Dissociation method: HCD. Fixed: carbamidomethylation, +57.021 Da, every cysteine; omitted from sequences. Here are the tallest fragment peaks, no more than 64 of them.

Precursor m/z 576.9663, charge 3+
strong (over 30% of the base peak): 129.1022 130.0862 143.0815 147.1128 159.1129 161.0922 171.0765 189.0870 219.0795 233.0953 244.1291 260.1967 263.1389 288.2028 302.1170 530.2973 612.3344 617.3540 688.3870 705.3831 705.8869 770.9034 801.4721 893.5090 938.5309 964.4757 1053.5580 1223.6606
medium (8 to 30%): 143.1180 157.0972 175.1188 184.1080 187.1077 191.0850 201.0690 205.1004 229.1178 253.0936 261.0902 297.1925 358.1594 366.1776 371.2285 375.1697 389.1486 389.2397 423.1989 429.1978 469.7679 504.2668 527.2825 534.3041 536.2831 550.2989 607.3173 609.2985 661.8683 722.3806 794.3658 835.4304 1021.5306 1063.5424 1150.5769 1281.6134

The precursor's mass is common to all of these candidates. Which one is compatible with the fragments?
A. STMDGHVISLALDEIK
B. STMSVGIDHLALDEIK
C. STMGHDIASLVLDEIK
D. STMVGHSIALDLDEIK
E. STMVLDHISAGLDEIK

B, STMSVGIDHLALDEIK.

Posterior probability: 99%
Assignments: 147.1128 is y1, 260.1967 is y2, 389.2397 is y3, 504.2668 is y4, 617.3540 is y5, 688.3870 is y6, 801.4721 is y7, 938.5309 is y8, 469.7679 is y8²⁺, 1053.5580 is y9, 527.2825 is y9²⁺, 1223.6606 is y11, 612.3344 is y11²⁺, 661.8683 is y12²⁺, 705.3831 is y13²⁺, 770.9034 is y14²⁺, 189.0870 is b2, 129.1022 is y1-H2O, 130.0862 is y1-NH3, 371.2285 is y3-H2O, 171.0765 is b2-H2O, 302.1170 is b3-H2O, 389.1486 is b4-H2O, 161.0922 is a2, 157.0972 is internal VG, 159.1129 is internal SV-CO, 187.1077 is internal SV, 191.0850 is internal MS-CO, 201.0690 is internal MS-H2O, 205.1004 is internal TM-CO, 219.0795 is internal MS, 229.1178 is internal ID, 233.0953 is internal TM, 244.1291 is internal SVG, 253.0936 is internal DH, 358.1594 is internal LDE, 366.1776 is internal IDH, 375.1697 is internal MSVG, 423.1989 is internal GIDH, 429.1978 is internal ALDE, 705.8869 is y13²⁺ 13C